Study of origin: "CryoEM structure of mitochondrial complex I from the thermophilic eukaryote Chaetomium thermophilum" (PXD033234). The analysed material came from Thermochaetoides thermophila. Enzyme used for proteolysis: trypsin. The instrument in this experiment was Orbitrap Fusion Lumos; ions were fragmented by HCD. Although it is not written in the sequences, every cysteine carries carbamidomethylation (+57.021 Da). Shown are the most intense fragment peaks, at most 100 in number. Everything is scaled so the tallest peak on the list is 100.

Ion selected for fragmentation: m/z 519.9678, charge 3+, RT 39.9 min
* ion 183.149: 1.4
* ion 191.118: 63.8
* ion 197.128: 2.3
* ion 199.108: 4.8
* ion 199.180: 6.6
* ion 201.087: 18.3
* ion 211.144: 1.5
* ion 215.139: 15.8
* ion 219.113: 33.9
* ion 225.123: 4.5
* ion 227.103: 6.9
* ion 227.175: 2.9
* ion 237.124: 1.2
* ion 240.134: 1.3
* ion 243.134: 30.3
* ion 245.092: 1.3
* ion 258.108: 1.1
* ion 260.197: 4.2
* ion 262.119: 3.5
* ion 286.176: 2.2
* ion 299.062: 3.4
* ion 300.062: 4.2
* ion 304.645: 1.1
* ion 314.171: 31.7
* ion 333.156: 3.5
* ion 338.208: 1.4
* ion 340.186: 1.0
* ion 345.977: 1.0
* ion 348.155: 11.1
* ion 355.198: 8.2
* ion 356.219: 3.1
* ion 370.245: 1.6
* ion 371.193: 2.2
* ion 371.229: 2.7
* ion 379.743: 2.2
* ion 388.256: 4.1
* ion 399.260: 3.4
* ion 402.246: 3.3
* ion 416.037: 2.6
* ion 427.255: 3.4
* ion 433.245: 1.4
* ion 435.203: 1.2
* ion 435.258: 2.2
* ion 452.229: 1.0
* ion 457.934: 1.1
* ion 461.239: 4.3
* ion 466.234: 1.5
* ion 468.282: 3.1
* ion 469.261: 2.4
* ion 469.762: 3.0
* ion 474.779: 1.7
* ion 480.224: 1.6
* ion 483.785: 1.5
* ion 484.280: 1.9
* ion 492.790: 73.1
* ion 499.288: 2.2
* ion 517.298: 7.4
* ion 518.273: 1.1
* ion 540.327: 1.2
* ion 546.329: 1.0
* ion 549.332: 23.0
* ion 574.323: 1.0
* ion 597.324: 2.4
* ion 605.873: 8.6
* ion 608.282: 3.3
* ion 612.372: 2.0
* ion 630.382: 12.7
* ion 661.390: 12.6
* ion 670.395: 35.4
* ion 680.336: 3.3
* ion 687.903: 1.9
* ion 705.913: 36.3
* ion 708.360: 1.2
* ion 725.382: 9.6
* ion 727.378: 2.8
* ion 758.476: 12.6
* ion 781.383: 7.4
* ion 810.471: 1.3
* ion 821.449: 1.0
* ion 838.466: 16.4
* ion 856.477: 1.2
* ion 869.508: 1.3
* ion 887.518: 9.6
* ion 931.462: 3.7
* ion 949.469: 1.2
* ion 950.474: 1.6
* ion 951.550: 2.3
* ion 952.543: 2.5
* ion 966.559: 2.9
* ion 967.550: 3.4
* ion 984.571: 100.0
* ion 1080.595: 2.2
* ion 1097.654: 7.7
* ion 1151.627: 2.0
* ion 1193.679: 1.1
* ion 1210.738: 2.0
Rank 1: FAELLPEKIEQIK (confident, 99%)
PTMs: none
Formula: C73H120N16O21
Precursor error: +0.1 ppm
Explained intensity: 86%
Species: Chaetomium thermophilum
Fragment annotation: [(183.149, "int. LP-CO"), (191.118, "a2"), (199.108, "int. PE-CO"), (199.180, "int. LL-CO"), (201.087, "int. AE"), (211.144, "int. LP"), (215.139, "int. EL-CO"), (219.113, "b2"), (225.123, "int. EL-H2O"), (227.103, "int. PE"), (227.175, "int. LL"), (243.134, "int. EL"), (258.108, "int. EQ"), (260.197, "y2"), (314.171, "int. AEL"), (338.208, "int. ELL-H2O"), (340.186, "int. LPE"), (348.155, "b3"), (355.198, "int. PEK"), (356.219, "int. ELL"), (370.245, "y3-H2O"), (371.193, "int. IEQ"), (371.229, "y3-NH3"), (379.743, "y6 2+"), (388.256, "y3"), (427.255, "int. AELL"), (433.245, "a4"), (435.258, "y7-H2O 2+"), (461.239, "b4"), (468.282, "int. LPEK"), (483.785, "y8-H2O 2+"), (484.280, "y8-NH3 2+"), (492.790, "y8 2+"), (499.288, "y4-H2O"), (517.298, "y4"), (540.327, "y9-H2O 2+"), (546.329, "a5"), (549.332, "y9 2+"), (574.323, "b5"), (597.324, "int. PEKIE"), (605.873, "y10 2+"), (612.372, "y5-H2O"), (630.382, "y5"), (661.390, "y11-H2O 2+"), (670.395, "y11 2+"), (705.913, "y12 2+"), (725.382, "int. PEKIEQ"), (758.476, "y6"), (869.508, "y7-H2O"), (887.518, "y7"), (966.559, "y8-H2O"), (967.550, "y8-NH3"), (984.571, "y8"), (1097.654, "y9"), (1210.738, "y10")]